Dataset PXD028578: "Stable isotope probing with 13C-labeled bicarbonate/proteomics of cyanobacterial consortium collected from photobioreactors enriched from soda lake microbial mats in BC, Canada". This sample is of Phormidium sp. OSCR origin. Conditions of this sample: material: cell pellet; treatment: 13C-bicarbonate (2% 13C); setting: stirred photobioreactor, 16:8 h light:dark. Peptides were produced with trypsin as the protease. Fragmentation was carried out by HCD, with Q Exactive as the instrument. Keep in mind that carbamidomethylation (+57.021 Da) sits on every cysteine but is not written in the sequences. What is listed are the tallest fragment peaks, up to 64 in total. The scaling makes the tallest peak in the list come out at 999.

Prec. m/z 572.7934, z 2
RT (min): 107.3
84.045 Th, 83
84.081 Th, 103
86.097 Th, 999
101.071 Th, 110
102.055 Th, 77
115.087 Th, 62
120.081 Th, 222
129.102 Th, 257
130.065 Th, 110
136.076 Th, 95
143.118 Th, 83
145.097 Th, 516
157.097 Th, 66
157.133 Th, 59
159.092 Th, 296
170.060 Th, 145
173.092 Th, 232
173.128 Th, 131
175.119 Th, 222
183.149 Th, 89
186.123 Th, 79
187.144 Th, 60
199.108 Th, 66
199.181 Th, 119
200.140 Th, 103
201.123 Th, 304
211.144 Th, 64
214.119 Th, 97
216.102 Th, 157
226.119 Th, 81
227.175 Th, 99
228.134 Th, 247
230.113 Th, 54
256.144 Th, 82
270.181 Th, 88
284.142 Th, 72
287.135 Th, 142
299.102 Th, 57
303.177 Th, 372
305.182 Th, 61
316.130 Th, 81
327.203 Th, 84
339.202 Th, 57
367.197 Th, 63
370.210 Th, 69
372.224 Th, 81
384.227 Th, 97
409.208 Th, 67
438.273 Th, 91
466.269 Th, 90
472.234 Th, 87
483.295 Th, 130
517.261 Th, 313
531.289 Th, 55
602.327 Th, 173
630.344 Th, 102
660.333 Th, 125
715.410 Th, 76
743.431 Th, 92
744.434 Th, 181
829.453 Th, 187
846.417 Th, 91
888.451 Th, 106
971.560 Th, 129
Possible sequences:
#1 WENLALDQR	confident, 99%
Modified residues: none | Theoretical neutral mass: 1143.5673 Da | Matched intensity: 30% | Precursor neutral mass: 1143.572 Da | Stretches of unproven order: W1-E2, L6-D7
Peak assignments: 175.119 (y(1)), 303.177 (y(2)), 531.289 (y(4)), 602.327 (y(5)), 715.410 (y(6)), 829.453 (y(7)), 316.130 (b(2)), 84.045 (immonium E-H2O), 86.097 (immonium L/I), 101.071 (immonium Q), 102.055 (immonium E), 159.092 (immonium W)